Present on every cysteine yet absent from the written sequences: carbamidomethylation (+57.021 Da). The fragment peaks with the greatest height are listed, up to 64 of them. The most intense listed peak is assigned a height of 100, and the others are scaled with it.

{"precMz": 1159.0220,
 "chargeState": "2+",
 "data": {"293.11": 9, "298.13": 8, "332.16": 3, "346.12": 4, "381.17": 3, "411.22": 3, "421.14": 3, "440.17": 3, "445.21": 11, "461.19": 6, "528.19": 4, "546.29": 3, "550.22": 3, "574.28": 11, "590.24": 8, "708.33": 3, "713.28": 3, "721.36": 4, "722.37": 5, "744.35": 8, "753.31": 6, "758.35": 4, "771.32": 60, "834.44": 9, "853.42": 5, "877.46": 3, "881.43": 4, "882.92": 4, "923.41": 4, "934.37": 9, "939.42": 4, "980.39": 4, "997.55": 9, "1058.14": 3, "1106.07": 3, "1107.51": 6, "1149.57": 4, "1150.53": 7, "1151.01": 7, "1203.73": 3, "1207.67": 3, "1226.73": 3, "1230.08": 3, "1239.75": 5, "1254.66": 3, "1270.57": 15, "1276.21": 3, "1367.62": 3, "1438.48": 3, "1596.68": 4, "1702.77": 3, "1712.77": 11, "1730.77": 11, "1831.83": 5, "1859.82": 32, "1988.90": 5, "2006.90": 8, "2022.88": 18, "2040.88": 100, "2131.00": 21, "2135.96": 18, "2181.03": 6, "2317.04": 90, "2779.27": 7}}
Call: YLPAEFLADHPEYPFSEEY
Posterior probability: 99%
Modifications: none | Chemical formula: C111H145N21O34 | Precursor mass error: +1.4 ppm | Matched intensity: 59% | Cleavages seen: 9 of 18 | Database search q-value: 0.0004 | Source protein: Aldo-keto reductase family 1, member C12 (Akr1c12, Q91X42) | Measured neutral mass: 2316.029 Da
Identified fragments:
y(3)	440.17
y(6)	771.32
y(7)	934.37
y(13)	1596.68
y(17)	2040.88
b(5)	574.28
b(6)	721.36
b(7)	834.44
b(16)^2	939.42
b(17)	2006.90
b(18)	2135.96
y(2)-H2O	293.11
y(6)-H2O	753.31
y(17)-H2O	2022.88
b(17)-H2O	1988.90
a(5)	546.29
precursor-NH3^2	1150.53
precursor	2317.04
int. PFS	332.16
int. PAEF	445.21

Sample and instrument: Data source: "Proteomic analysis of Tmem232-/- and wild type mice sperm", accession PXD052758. Sample origin: Mus musculus. Sample conditions: material: sperm from caudal epididymis; time: 8 weeks old; multiplexed genotypes: Tmem232 knockout and wild type. The protease used was trypsin. MS/MS acquired on timsTOF Pro. Fragment peaks have been charge-reduced to 1+ wherever their charge could be determined.